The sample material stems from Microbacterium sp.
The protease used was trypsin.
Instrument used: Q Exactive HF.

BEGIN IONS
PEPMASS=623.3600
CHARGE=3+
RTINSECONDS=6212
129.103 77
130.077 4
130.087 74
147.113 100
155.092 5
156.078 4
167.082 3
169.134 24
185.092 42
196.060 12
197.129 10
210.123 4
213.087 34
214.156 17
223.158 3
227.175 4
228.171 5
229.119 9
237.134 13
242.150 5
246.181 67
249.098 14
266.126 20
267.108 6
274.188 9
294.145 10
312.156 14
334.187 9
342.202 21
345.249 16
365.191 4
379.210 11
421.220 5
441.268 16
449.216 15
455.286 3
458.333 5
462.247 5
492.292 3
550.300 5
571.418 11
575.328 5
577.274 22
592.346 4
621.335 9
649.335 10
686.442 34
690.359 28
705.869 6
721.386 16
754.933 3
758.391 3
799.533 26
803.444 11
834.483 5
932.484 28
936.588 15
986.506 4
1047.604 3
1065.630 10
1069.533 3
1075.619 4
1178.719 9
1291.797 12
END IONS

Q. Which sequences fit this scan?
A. DPVHQIIEHIDLLVVK, almost certain, 99%

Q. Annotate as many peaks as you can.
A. y1 = 147.11 | y1-H2O = 129.10 | y1-NH3 = 130.09 | y2 = 246.18 | a2 = 185.09 | b2 = 213.09 | y6 = 686.44 | b6 = 690.36 | b8 = 932.48 | y7 = 799.53 | int. PV-CO = 169.13 | b5 = 577.27 | int. IDL = 342.20 | int. HQ = 266.13 | int. QI-CO = 214.16 | y3 = 345.25 | int. DLLV = 441.27 | y8 = 936.59 | b4 = 449.22 | int. EH-H2O = 249.10 | b3 = 312.16 | int. VH = 237.13 | y11 = 1291.80 | y5 = 571.42 | int. HQI = 379.21 | b7 = 803.44 | b3-H2O = 294.15 | b11++ = 649.34 | int. PV = 197.13 | y9 = 1065.63 | int. PVH = 334.19 | int. ID = 229.12 | y10 = 1178.72 | int. EH = 267.11 | b12++ = 705.87 | int. QI = 242.15 | a4 = 421.22 | int. PVHQI = 575.33 | y4 = 458.33 | y2-H2O = 228.17 | int. PVHQ = 462.25 | int. VHQ = 365.19 | int. II = 227.18 | int. IDLL = 455.29 | b9 = 1069.53 | int. HQII = 492.29

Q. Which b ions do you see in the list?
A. b2, b3, b4, b5, b6, b7, b8, b9, b11 and b12.

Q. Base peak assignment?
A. The peak at m/z 147.113 is assigned to y1, which represents the last residue (K), charge 1+.